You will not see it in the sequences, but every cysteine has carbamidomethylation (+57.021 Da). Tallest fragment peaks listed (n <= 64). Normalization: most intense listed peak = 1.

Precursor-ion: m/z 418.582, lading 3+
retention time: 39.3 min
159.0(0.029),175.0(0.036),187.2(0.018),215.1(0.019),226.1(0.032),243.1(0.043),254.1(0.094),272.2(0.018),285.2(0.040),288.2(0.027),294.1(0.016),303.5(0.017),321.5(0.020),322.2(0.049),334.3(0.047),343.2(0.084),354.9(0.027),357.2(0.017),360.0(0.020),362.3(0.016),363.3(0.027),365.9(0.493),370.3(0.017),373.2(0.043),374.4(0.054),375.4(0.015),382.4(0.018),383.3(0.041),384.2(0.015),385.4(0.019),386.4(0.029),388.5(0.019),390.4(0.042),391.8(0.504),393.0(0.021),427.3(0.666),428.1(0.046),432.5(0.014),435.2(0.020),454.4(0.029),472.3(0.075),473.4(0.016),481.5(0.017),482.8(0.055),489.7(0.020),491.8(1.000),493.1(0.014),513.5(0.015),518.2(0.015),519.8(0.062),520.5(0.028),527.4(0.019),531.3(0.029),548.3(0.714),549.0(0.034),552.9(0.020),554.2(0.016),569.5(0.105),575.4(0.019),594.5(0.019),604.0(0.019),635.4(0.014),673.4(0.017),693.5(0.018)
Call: GTLEAGRPAILR
Match probability: 99%
Bond coverage: 6 of 11
Observed mass: 1252.724 Da
Marked peaks: 159.0 -> b2+, 175.0 -> y1+, 254.1 -> b3-H2O+, 288.2 -> y2+, 343.2 -> b7++, 363.3 -> y6++, 365.9 -> y10+++, 391.8 -> y7++ or b8++, 427.3 -> y8++ or b9++, 491.8 -> y9++, 548.3 -> y10++, 569.5 -> y5+

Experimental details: Digested with trypsin. Fragment m/z values are accurate only to about 0.5.